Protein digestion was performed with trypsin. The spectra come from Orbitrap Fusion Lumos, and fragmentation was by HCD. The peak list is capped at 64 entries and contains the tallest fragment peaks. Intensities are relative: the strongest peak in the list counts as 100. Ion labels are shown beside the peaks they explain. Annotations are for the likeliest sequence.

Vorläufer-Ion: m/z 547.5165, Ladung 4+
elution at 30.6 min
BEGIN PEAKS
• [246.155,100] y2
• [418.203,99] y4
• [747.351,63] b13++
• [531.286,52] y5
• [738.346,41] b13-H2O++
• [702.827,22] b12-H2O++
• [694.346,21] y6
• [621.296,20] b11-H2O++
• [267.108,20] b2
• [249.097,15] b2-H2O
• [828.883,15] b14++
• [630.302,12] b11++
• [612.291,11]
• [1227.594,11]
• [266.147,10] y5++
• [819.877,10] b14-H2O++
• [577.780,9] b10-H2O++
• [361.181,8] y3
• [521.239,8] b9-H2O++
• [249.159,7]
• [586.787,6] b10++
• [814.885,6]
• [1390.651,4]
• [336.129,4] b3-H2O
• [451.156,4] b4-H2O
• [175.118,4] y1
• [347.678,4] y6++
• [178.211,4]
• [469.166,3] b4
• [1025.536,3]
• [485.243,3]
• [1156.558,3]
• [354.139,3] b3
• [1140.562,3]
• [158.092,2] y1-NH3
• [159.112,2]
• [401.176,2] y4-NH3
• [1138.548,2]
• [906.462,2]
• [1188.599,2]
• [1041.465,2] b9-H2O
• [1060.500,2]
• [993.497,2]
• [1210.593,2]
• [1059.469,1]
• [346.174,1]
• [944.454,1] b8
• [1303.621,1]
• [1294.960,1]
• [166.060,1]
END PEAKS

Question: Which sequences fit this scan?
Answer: {"EHSDKPLHDISYAYLGDAR": "almost certain"}